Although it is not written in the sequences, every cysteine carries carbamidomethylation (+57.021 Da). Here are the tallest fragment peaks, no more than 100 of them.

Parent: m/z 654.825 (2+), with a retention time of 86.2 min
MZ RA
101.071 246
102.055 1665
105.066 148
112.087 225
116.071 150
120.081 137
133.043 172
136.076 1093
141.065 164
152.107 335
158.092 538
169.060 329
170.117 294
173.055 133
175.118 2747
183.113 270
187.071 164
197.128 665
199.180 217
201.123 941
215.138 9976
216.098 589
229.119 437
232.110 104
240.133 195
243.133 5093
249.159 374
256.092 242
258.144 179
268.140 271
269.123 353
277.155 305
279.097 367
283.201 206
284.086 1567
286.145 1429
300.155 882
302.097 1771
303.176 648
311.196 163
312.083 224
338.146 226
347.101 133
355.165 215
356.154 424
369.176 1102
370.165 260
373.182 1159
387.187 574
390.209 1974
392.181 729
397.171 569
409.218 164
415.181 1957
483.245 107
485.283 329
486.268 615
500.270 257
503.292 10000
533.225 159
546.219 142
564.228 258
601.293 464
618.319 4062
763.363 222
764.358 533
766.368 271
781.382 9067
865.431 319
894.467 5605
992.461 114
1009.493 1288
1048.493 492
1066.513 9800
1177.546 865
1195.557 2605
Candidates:
1. LEGDIYDLSQR - confident, 99%
Theoretical neutral mass: 1307.6357 Da
Intensity explained: 89%
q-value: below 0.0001
Measured neutral mass: 1307.635 Da
Peaks accounted for: 101.07 -> Imm-Q; 102.06 -> Imm-E; 112.09 -> Imm-R-NH3; 136.08 -> Imm-Y; 158.09 -> y_1-NH3; 169.06 -> internal EG-H2O; 173.06 -> internal GD; 175.12 -> y_1; 183.11 -> internal LS-H2O; 187.07 -> internal EG; 201.12 -> internal LS; 215.14 -> a_2; 216.10 -> internal SQ; 229.12 -> internal DI; 243.13 -> b_2; 249.16 -> internal IY-CO; 277.16 -> internal IY; 279.10 -> internal YD; 284.09 -> internal EGD-H2O; 300.16 -> b_3; 302.10 -> internal EGD; 303.18 -> y_2; 373.18 -> y_3-NH3; 387.19 -> a_4; 390.21 -> y_3; 392.18 -> internal DIY; 397.17 -> b_4-H2O; 415.18 -> b_4; 485.28 -> y_4-H2O; 486.27 -> y_4-NH3; 503.29 -> y_4; 601.29 -> y_5-NH3; 618.32 -> y_5; 764.36 -> y_6-NH3; 781.38 -> y_6; 894.47 -> y_7; 992.46 -> y_8-NH3; 1009.49 -> y_8; 1066.51 -> y_9; 1177.55 -> y_10-H2O; 1195.56 -> y_10

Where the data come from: Sample species: Schistosoma mansoni. The sample: material: male posterior third (back end); time: adult, 45 days after mouse infection; sex: male. The digesting enzyme was trypsin.